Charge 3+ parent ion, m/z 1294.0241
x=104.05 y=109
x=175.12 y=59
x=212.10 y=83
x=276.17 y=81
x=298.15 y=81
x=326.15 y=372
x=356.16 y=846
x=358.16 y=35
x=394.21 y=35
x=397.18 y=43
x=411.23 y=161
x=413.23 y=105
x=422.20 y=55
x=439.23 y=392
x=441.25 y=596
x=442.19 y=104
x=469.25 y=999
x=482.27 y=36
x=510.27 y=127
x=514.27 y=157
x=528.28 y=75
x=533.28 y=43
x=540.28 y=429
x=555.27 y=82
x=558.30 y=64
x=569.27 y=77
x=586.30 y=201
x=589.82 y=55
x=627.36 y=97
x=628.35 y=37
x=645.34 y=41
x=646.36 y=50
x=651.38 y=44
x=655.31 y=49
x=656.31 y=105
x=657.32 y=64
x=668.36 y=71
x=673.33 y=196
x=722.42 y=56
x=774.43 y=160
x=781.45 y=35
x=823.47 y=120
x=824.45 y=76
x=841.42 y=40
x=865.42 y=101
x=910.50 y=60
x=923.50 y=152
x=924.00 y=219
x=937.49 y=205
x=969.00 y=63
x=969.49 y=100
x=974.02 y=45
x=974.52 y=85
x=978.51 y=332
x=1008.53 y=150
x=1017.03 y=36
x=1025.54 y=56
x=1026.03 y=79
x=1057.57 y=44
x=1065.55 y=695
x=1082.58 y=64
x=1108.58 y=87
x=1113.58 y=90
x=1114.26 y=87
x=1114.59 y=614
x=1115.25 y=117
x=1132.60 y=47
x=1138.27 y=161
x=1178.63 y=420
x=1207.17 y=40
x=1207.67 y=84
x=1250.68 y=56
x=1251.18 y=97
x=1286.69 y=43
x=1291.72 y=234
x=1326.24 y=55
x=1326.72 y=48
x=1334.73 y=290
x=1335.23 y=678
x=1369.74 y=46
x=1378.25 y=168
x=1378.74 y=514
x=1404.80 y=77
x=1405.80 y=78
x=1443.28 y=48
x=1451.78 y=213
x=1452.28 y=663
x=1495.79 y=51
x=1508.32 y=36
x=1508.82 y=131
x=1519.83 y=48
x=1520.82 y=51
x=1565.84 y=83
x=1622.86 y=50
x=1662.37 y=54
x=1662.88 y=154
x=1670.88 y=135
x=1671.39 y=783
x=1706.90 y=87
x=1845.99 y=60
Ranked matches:
- [Gln->pyro-Glu]-QLMLAPNNIFSPASGKPIATPTQDIILGAYFLTHTR: 99%
Precursor mass error: +2.9 ppm; Matched intensity: 74%; Bond coverage: 25 of 35; From protein: DNA-directed RNA polymerase subunit beta' (rpoC, B2UQY1); Residues: 486-521; Protein's organism: Akkermansia muciniphila; Neutral mass: 3879.050 Da
Fragment ions: 104.05 [imm(M)] | 175.12 [y1] | 212.10 [int PN] | 276.17 [y2] | 326.15 [int PNN] | 356.16 [b3] | 397.18 [int APNN] | 413.23 [y3] | 439.23 [int PNNI] | 441.25 [a4] | 442.19 [int PTQD] | 469.25 [b4] | 514.27 [y4] | 533.28 [y9^2] | 540.28 [b5] | 555.27 [int PTQDI] | 586.30 [int PNNIF] | 589.82 [y10^2] | 627.36 [y5] | 646.36 [y11^2] | 668.36 [int PTQDII] | 673.33 [int PNNIFS] | 774.43 [y6] | 824.45 [y14^2] | 865.42 [b8] | 923.50 [y16^2] | 924.00 [y16^2 iso1] | 937.49 [y7] | 974.02 [y17^2] | 974.52 [y17^2 iso1] | 978.51 [b9] | 1008.53 [y8] | 1057.57 [b21-18^2] | 1065.55 [y9] | 1108.58 [b22-17^2] | 1178.63 [y10] | 1207.17 [y22^2] | 1207.67 [y22^2 iso1] | 1250.68 [y23^2] | 1251.18 [y23^2 iso1] | 1291.72 [y11] | 1334.73 [y25^2] | 1335.23 [y25^2 iso1] | 1369.74 [y26-17^2] | 1378.25 [y26^2] | 1378.74 [y26^2 iso1] | 1404.80 [y12] | 1405.80 [y12 iso1] | 1443.28 [y27-17^2] | 1451.78 [y27^2] | 1452.28 [y27^2 iso1] | 1508.32 [y28^2] | 1519.83 [y13] | 1520.82 [y13 iso1] | 1662.37 [y31-17^2] | 1662.88 [y31-17^2 iso1] | 1670.88 [y31^2] | 1845.99 [y16]

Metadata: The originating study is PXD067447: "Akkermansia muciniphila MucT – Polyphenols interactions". Sampled organism(s): Akkermansia muciniphila ATCC BAA-835. Experimental condition: strain: MucT (ATCC BAA-835); material: cells; medium: basal medium; treatment: vehicle control; time: 12 h. Protease used: trypsin. Instrument: Orbitrap Exploris 480; fragmentation: HCD.